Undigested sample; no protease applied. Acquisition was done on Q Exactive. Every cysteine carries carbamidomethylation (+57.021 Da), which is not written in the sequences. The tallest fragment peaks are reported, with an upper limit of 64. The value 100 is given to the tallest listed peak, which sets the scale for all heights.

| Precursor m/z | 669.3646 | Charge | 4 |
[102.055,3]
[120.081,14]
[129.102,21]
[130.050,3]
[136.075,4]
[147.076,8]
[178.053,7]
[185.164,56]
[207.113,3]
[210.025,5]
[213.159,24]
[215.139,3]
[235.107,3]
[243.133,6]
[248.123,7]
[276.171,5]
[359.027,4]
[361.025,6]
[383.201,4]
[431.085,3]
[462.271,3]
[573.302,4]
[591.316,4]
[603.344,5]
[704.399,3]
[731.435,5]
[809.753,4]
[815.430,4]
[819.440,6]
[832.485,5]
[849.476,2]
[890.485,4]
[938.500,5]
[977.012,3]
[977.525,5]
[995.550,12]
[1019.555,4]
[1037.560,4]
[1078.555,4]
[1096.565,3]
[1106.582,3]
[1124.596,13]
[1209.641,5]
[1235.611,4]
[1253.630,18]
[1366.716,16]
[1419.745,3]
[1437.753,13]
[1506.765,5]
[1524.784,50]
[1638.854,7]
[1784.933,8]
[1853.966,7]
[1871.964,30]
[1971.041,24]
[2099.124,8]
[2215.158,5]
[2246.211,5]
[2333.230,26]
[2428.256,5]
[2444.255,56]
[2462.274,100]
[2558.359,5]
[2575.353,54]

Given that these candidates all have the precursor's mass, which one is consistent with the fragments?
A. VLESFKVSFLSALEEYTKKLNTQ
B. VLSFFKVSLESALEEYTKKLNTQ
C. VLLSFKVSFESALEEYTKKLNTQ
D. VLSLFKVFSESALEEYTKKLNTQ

Choose A, VLESFKVSFLSALEEYTKKLNTQ. Matched b and y ion counts: 24 for A, 16 for B, 14 for C and 14 for D.

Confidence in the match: very strong
Peak identities: y21 2462.274, a2 185.164, y21-H2O 2444.255, y22 2575.353, y13 1524.784, y16 1871.964, y20 2333.230, b2 213.159, y17 1971.041, y10 1253.630, y11 1366.716, immonium F 120.081, y12 1437.753, y9 1124.596, y8 995.550, y15 1784.933, y18 2099.124, y1 147.076, y2 248.123, y16-H2O 1853.966, internal LE 243.133, y14 2+ 819.440, y5 603.344, y7 832.485, y13-H2O 1506.765, y6 731.435, y19 2246.211, internal FK 276.171, y10-H2O 1235.611, b9 1037.560, immonium Y 136.075, b9-H2O 1019.555, b8 890.485, y12-H2O 1419.745, internal SF-CO 207.113, y9-H2O 1106.582, internal SFKV 462.271, internal LE-CO 215.139, immonium E 102.055, b6 704.399, y1-NH3 130.050, internal SF 235.107, y17-H2O 2+ 977.012